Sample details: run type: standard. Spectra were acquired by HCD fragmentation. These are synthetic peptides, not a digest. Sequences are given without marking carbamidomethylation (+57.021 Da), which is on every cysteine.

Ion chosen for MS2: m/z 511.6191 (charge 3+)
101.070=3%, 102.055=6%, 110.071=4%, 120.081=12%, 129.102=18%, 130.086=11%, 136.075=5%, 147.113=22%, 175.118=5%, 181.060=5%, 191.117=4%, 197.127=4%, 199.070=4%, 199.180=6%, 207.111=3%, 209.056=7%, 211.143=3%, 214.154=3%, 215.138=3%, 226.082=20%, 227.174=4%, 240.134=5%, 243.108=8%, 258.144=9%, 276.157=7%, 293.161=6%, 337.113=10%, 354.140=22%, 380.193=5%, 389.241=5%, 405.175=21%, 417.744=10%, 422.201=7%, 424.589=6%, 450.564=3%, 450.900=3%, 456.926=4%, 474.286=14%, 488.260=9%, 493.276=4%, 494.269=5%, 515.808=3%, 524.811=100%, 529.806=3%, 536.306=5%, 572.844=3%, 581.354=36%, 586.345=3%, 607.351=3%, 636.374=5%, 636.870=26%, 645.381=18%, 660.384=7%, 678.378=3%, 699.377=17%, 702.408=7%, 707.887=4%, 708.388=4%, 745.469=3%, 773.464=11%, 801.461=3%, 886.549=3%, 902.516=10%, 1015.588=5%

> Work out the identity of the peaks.
147.113 y1 +K; 276.157 y2 +E; 389.241 y3 +L; 536.306 y4 +F; 607.351 y5 +A; 678.378 y6 +A; 417.744 y7^2 +R; 474.286 y8^2 +I; 524.811 y9^2 +T; 581.354 y10^2 +I; 645.381 y11^2 +Q; 702.408 y12^2 +N; 699.377 b6; 129.102 y1-H2O; 130.086 y1-NH3; 258.144 y2-H2O; 660.384 y6-H2O; 515.808 y9-H2O^2; 572.844 y10-NH3^2; 636.374 y11-H2O^2; 636.870 y11-NH3^2; 226.082 b2-H2O; 354.140 b3-H2O; 102.055 a1; 197.127 int(IT-H2O); 215.138 int(IT); 243.108 int(NQ); 101.070 imm Q; 120.081 imm F

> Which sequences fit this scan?
ENQITIRAAFLEK (0.99)